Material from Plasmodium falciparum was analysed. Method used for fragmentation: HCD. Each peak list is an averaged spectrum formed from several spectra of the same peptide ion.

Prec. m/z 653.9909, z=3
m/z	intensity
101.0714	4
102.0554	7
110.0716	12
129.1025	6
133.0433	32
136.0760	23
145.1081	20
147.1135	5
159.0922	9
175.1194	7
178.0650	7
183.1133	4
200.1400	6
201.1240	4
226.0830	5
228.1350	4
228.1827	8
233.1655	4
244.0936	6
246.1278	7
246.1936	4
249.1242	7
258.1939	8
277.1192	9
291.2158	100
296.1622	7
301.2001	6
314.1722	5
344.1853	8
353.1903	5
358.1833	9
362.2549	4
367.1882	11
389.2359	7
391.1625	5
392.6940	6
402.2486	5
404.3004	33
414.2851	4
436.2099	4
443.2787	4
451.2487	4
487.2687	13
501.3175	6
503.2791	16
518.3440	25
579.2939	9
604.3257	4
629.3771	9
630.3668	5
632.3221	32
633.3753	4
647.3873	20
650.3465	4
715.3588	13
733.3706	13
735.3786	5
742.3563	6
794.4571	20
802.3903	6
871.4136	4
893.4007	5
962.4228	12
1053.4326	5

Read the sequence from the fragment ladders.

The 3+ precursor at m/z 653.9909 corresponds to a neutral mass of 1958.951 Da.

We read the y series from the C-terminus, starting from water plus a proton (19.018):
y1 291.2158: +272.1980 = K(+144.10)
y2 404.3004: +113.0846 = L/I
y3 518.3440: +114.0436 = N
y4 647.3873: +129.0433 = E
y5 794.4571: +147.0698 = F
From the end of the y ladder to the whole peptide (MH+): 1165.50 = an unresolved gap

b ladder, starting at 1.007 for a proton, read from the N-terminus:
b1 258.1939: +257.1866 = L/I with the terminal +144.10
b2 389.2359: +131.0420 = M
b3 503.2791: +114.0432 = N
b4 632.3221: +129.0430 = E
b5 733.3706: +101.0485 = T
b 893.4007: +160.0301 = a gap that could be C + G
b 1053.4326: +160.0319 = a gap that could be C + G

The complement of y 794.4571 lies 113.08 from b 1053.4326: L/I

Together the steps give (itraq4)-LMNET{160.0301}{160.0319}LFENLK(itraq4), with each open stretch written as its mass. I and L are not distinguished.

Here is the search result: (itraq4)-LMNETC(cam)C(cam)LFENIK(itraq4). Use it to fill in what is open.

- C(cam): calculated 160.031, observed 160.0301
- C(cam): calculated 160.031, observed 160.0319
Peptide mass: 1958.951 Da (calculated).

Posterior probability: 99%
Assigned peaks: [(291.2158, "y1"), (404.3004, "y2"), (518.3440, "y3"), (647.3873, "y4"), (794.4571, "y5"), (258.1939, "b1"), (389.2359, "b2"), (503.2791, "b3"), (632.3221, "b4"), (733.3706, "b5"), (893.4007, "b6"), (1053.4326, "b7"), (501.3175, "y3-NH3"), (629.3771, "y4-H2O"), (630.3668, "y4-NH3"), (715.3588, "b5-H2O"), (604.3257, "a4"), (200.1400, "int NI-CO"), (226.0830, "int NE-H2O"), (228.1350, "int NI"), (244.0936, "int NE"), (249.1242, "int FE-CO"), (277.1192, "int FE"), (391.1625, "int FEN"), (102.0554, "immonium E"), (133.0433, "immonium C(cam)"), (145.1081, "intact tag")]